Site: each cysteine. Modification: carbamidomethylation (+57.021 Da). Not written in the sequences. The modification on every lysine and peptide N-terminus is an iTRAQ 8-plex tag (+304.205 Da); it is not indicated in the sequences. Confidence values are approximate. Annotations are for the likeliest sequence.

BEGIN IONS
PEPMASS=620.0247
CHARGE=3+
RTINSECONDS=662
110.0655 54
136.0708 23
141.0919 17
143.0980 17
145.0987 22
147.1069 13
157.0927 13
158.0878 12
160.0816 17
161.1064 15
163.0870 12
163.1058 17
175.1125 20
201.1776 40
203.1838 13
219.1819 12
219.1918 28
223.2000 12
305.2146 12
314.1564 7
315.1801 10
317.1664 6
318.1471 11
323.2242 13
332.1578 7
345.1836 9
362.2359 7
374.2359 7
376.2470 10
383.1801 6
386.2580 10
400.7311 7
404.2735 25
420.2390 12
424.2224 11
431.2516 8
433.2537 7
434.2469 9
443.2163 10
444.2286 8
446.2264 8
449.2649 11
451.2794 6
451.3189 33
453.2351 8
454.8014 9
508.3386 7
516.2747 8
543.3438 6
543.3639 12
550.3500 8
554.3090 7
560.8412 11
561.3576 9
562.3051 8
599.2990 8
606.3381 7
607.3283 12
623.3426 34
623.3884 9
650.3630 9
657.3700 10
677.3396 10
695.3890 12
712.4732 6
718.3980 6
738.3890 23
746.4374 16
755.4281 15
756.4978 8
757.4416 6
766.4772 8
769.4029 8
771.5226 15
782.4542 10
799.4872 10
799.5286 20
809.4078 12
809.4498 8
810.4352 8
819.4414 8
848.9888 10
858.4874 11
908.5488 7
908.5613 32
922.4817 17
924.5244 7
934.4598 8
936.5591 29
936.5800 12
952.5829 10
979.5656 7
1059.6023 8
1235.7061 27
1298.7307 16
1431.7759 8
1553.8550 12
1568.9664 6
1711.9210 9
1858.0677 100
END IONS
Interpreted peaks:
y5	623.3426
y7	809.4078
y8	922.4817
b1	404.2735
b5	799.4872
b6	936.5591
b8²⁺	560.8412
b9	1235.7061
y1-NH3	158.0878
y3-H2O	433.2537
y8-NH3²⁺	453.2351
b2-NH3	543.3438
b11-H2O²⁺	695.3890
a6	908.5613
Proposed peptide: VRPAAHLADATYIR (confidence 90%)
Modifications: only the fixed ones; Calculated mass: 1857.0528 Da; Precursor mass error: -0.3 ppm; Bonds covered: 6 of 13; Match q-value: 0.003; Source protein: Tyrosinase copper-binding domain-containing protein (Ahy_B10g101017, A0A444WYG1); Residues: 39-52; Species: Arachis hypogaea; Residues whose order the peaks leave open: R2-A5, A10-R14

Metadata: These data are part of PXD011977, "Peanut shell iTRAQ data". Origin (species): Arachis hypogaea. Sample conditions: run type: fraction series; material: shell; extract: high-pH reversed-phase peptide fraction; itraq channels: mixed treatment conditions. Proteins were proteolysed with trypsin. These spectra were measured on TripleTOF 5600.